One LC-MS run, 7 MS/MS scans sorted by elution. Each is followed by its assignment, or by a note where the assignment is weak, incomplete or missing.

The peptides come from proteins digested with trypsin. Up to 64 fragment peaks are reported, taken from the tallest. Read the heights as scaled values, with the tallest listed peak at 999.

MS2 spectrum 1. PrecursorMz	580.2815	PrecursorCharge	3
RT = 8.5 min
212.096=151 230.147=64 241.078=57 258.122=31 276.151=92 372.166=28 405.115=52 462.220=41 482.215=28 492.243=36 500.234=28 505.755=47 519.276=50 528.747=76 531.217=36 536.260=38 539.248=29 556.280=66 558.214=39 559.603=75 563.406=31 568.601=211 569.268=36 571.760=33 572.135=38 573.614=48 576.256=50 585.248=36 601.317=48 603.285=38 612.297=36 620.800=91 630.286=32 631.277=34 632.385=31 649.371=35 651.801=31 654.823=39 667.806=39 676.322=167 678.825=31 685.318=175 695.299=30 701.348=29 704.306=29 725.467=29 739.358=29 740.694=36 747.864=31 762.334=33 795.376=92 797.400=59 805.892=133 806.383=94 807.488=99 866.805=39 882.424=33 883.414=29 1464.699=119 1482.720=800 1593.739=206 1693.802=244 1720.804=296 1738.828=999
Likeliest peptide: [Carbamidomethyl]-AQIEETKSEFDKEK [fairly high]
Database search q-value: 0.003
Fragment ions: 276.151 is y2 | 482.215 is b4-NH3 | 492.243 is int KSEF | 500.234 is int QIEE | 505.755 is y8²⁺ | 519.276 is y4 | 528.747 is b9-NH3²⁺ | 556.280 is y9²⁺ | 612.297 is y10-NH3²⁺ | 620.800 is y10²⁺ | 676.322 is y11-H2O²⁺ | 685.318 is y11²⁺ | 795.376 is y6 | 805.892 is y13²⁺ | 882.424 is y7 | 1464.699 is y12-H2O | 1482.720 is y12 | 1593.739 is y13-NH3 | 1738.828 is parent

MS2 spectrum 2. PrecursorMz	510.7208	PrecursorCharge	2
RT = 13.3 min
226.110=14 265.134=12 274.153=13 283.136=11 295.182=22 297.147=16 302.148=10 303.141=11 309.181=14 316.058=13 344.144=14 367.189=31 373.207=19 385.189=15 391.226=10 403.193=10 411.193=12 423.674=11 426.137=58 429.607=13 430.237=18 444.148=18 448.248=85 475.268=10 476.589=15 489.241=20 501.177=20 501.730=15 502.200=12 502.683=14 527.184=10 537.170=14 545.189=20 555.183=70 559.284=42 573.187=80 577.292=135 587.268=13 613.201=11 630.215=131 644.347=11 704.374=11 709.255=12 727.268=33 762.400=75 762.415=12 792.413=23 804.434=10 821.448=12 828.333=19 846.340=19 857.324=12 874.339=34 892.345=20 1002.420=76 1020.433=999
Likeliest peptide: C[Pyro-carbamidomethyl]DGKEGPFK [medium]
Fragment ions: 302.148 is int GPF | 316.058 is b3 | 391.226 is y3 | 426.137 is b4-H2O | 444.148 is b4 | 448.248 is y4 | 501.730 is parent-H2O²⁺ | 502.200 is parent-NH3²⁺ | 555.183 is b5-H2O | 559.284 is y5-H2O | 573.187 is b5 | 577.292 is y5 | 613.201 is b6-NH3 | 630.215 is b6 | 709.255 is b7-H2O | 727.268 is b7 | 762.415 is y7 | 846.340 is a8 | 857.324 is b8-NH3 | 874.339 is b8 | 1020.433 is parent

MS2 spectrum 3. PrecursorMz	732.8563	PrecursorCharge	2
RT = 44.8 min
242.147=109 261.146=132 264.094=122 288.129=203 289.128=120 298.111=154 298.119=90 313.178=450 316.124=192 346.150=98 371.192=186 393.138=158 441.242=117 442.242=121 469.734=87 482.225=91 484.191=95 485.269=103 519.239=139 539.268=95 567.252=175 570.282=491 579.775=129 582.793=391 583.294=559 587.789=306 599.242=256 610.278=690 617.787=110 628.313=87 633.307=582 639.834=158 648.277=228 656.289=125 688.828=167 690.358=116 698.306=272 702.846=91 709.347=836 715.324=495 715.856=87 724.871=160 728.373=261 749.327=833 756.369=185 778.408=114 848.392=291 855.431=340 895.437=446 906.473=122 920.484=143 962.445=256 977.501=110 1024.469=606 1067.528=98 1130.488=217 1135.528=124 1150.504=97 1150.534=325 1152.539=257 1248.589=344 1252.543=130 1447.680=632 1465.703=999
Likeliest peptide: [Carbamidomethyl]-AALQEWVDYANK [medium]
Fragment ions: 371.192 is int LQE | 441.242 is b4 | 570.282 is b5 | 610.278 is y5 | 633.307 is y10²⁺ | 709.347 is y6 | 728.373 is a6 | 756.369 is b6 | 855.431 is b7 | 895.437 is y7 | 1024.469 is y8 | 1152.539 is y9 | 1248.589 is y10-NH3

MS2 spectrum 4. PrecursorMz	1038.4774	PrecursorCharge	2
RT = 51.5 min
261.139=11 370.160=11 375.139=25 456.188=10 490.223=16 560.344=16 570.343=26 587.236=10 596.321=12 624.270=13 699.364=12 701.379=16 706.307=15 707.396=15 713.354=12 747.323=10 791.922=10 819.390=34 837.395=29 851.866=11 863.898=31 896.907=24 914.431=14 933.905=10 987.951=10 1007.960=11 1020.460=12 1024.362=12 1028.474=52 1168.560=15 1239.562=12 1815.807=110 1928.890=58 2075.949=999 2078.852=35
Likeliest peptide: FTTTGDTIC[Carbamidomethyl]DEQHPVILE [fairly high]
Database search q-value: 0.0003; Cleavage: one end was not made by the enzyme
Fragment ions: 261.139 is y2 | 490.223 is b5-H2O | 570.343 is y5 | 706.307 is b7-H2O | 707.396 is y6 | 819.390 is b8-H2O | 837.395 is b8 | 851.866 is b15²⁺ | 863.898 is y15²⁺ | 914.431 is y16²⁺ | 1239.562 is y10 | 1815.807 is b16 | 1928.890 is b17 | 2075.949 is parent

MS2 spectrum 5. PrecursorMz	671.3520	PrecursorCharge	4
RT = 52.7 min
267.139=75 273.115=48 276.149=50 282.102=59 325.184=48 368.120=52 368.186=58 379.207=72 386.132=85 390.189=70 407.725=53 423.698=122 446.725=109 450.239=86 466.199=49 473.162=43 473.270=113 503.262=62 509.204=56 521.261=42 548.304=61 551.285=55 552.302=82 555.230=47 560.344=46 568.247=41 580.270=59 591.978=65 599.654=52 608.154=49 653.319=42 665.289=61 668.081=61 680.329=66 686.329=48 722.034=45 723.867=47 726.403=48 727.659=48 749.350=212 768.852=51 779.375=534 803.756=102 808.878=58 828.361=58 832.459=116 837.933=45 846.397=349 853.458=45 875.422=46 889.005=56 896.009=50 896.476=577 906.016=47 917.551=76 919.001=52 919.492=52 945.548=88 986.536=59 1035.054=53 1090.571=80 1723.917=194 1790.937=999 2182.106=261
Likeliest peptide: none found

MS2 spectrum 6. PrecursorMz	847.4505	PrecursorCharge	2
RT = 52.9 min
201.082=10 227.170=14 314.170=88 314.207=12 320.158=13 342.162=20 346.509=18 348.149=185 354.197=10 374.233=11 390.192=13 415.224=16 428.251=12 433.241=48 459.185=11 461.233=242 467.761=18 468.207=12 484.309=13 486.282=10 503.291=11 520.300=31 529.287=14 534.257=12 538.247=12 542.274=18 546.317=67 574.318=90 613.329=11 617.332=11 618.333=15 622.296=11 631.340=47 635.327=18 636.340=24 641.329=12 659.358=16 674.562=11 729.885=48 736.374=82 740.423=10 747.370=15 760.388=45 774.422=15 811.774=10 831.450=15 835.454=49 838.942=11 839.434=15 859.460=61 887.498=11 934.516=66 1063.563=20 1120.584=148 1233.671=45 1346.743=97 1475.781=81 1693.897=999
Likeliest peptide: FAELLGEVVTDSTK[Carbamidomethyl]K [medium]; alternatively FAELLGEVVTD[Carbamidomethyl]STKK [very low]
Fragment ions under the best match: 314.170 is int AEL | 320.158 is a3 | 348.149 is b3 | 433.241 is a4 | 461.233 is b4 | 467.761 is y8²⁺ | 503.291 is y4-NH3 | 520.300 is y4 | 574.318 is b5 | 613.329 is b6-H2O | 617.332 is y11²⁺ | 631.340 is b6 | 635.327 is y5 | 729.885 is y13-NH3²⁺ | 736.374 is y6 | 760.388 is b7 | 831.450 is a8 | 835.454 is y7 | 838.942 is parent-NH3²⁺ | 859.460 is b8 | 934.516 is y8 | 1063.563 is y9 | 1120.584 is y10 | 1233.671 is y11 | 1346.743 is y12 | 1475.781 is y13 | 1693.897 is parent

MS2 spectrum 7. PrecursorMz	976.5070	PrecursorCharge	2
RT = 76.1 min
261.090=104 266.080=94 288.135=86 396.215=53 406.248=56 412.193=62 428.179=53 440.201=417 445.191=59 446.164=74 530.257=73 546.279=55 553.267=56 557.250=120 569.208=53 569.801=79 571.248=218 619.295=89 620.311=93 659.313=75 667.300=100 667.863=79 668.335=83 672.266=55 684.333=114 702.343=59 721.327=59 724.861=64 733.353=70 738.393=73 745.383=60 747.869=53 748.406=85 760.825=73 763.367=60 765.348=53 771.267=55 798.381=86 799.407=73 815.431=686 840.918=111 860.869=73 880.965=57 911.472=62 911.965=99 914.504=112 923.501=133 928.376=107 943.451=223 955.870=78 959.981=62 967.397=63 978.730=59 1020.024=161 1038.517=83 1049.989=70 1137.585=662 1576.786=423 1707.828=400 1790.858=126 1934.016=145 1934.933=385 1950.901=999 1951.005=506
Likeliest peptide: ELPNREAIDVPVNEMLI [medium]
Fragment ions: 571.248 is int PVNEM | 684.333 is int PVNEML | 815.431 is y7 | 914.504 is y8 | 1038.517 is b9 | 1137.585 is b10 | 1576.786 is b14 | 1707.828 is b15